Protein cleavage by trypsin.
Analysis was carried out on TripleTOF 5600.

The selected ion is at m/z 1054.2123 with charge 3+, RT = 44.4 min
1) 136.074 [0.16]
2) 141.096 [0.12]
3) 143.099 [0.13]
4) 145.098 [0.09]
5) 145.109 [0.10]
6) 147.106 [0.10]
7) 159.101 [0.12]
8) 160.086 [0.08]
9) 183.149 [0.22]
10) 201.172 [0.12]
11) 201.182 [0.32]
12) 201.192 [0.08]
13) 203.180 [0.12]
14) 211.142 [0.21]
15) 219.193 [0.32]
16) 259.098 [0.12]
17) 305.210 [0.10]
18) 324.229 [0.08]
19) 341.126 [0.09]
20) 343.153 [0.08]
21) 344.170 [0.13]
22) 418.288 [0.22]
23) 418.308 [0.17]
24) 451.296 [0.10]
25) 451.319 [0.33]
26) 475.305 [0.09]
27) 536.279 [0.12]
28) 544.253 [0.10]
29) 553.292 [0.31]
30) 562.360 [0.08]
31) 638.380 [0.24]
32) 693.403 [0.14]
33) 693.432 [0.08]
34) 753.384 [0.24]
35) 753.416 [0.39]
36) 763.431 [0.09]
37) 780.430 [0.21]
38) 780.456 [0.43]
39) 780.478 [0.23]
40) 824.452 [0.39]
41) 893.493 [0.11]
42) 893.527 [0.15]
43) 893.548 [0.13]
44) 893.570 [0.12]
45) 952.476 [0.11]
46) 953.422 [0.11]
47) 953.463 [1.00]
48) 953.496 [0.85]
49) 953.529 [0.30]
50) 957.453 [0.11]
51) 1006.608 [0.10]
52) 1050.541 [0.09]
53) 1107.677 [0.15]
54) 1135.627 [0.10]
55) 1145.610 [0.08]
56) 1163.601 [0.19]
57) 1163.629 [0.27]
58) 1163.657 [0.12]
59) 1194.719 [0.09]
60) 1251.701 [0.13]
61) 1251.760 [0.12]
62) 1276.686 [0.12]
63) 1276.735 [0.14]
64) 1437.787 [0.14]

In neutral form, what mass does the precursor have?
3159.615 Da = 3 × (m/z − 1.00728).

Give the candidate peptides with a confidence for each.
(+304.21)-LGYDAEPLLNDMSGEGSTLISNQK(+304.21), probability 99%

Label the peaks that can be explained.
953.496 -> b6; 780.456 -> y4; 824.452 -> b5; 753.416 -> b4; 451.319 -> y1; 1163.629 -> b8; 638.380 -> b3; 136.074 -> immonium Y; 1107.677 -> y7; 893.527 -> y5; 1437.787 -> y11; 1251.701 -> y9; 1276.686 -> b9; 1006.608 -> y6; 1135.627 -> a8; 1050.541 -> b7; 1194.719 -> y8; 763.431 -> y4-NH3; 1145.610 -> b8-H2O; 562.360 -> y2-NH3; 324.229 -> internal PLL; 693.432 -> y3

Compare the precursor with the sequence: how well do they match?
The calculated m/z comes out at 1054.2146, for an error of -2.2 ppm.

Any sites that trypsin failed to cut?
Zero missed sites.

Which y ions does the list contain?
y1, y3, y4, y5, y6, y7, y8, y9 and y11.

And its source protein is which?
SSD domain-containing protein (Ahy_B07g088955, A0A444YG35), residues 311 to 334.